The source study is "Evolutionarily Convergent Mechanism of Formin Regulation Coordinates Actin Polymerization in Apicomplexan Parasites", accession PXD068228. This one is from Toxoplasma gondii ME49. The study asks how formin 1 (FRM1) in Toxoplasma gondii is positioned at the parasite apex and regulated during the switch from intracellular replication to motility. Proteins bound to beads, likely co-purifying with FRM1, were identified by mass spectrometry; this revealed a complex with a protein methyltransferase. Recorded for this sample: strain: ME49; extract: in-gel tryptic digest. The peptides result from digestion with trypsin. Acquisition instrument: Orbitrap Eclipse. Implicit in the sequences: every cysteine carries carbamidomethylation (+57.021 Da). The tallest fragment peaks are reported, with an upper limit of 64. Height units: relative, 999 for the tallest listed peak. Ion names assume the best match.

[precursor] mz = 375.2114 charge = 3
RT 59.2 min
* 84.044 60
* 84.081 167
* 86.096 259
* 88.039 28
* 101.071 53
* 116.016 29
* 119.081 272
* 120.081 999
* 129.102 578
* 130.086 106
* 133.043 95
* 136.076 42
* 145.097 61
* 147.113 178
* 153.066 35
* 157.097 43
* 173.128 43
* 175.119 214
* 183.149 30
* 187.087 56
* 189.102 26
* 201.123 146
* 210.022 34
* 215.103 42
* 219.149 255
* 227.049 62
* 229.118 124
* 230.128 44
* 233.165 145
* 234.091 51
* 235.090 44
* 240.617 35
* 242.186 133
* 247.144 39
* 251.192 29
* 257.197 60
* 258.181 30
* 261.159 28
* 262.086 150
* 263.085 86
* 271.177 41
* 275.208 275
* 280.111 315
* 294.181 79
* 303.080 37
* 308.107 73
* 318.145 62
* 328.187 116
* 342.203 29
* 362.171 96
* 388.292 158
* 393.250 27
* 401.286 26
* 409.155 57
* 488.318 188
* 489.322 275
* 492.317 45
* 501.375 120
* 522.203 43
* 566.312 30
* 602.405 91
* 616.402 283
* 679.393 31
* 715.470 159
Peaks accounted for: 147.113 [y1 +K], 275.208 [y2 +K], 388.292 [y3 +L], 501.375 [y4 +L], 251.192 [y4++], 616.402 [y5 +D], 715.470 [y6 +V], 262.086 [b2 +TC], 409.155 [b3 +F], 129.102 [y1-H2O], 130.086 [y1-NH3], 257.197 [y2-H2O], 258.181 [y2-NH3], 234.091 [a2], 328.187 [internal VDL], 342.203 [internal DLL], 362.171 [internal FVD], 522.203 [internal CFVD], 84.081 [imm(K-NH3)], 86.096 [imm(L/I)], 88.039 [imm(D)], 120.081 [imm(F)], 133.043 [imm(C(cam))]
Putative peptide: TCFVDLLKK (0.99)
Modifications: only the fixed ones; Elemental formula: C51H86N12O14S; Precursor mass error: +1.5 ppm; Explained intensity: 54%; Backbone bonds with an ion: 7 of 8; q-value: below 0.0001; Source protein: IMC sub-compartment protein ISP1 (ISP1, A0A125YZB4); Location: 165-173; Species: Toxoplasma gondii; Measured neutral mass: 1122.612 Da; Order taken from the database: T1-C2